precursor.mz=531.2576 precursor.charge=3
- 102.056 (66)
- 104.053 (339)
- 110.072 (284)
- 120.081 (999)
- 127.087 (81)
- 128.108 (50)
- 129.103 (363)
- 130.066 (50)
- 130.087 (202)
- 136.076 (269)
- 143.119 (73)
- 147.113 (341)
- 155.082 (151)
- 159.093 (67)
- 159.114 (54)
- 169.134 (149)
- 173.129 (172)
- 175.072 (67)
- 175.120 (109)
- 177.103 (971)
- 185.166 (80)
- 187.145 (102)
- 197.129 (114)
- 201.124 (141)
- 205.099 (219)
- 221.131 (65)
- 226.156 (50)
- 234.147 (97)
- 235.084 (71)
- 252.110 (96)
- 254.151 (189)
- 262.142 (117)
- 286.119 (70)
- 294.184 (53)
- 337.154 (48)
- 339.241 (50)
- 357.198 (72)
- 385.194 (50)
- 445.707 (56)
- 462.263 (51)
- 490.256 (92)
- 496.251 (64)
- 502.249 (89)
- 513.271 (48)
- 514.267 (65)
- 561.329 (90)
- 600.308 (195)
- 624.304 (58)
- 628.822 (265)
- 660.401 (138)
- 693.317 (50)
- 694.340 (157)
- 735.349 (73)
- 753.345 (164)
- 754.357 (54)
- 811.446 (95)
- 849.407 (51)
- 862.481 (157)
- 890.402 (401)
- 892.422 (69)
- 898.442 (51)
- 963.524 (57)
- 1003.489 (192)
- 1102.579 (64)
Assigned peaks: 147.11 y(1)+, 262.14 y(2)+, 624.30 y(5)+, 753.35 y(6)+, 890.40 y(7)+, 445.71 y(7)++, 1003.49 y(8)+, 502.25 y(8)++, 600.31 y(10)++, 628.82 y(11)++, 694.34 y(12)++, 205.10 b(2)+, 129.10 y(1)-H2O+, 130.09 y(1)-NH3+, 177.10 a(2)+, 127.09 GP-CO internal, 155.08 GP internal, 169.13 PV-CO internal, 197.13 PV internal, 254.15 GPV internal, 385.19 MGPV internal, 102.06 imm. E, 104.05 imm. M, 110.07 imm. H, 120.08 imm. F
Peptide: GFMGPVIHEQSFDK
Posterior probability: 0.99
Modifications: none | Chemical formula: C72H106N18O21S | Intensity explained: 66% | Cleavages seen: 9 of 13 | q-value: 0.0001 | Species: Saccharomyces cerevisiae | Neutral mass: 1590.751 Da | Order not shown by the fragments: G1-F2, P5-V6, Q10-F12

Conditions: Sample: Saccharomyces cerevisiae. Sample conditions: material: mitochondria; method: Orbitrap Exploris 480, DDA positive mode. Enzyme used for proteolysis: trypsin.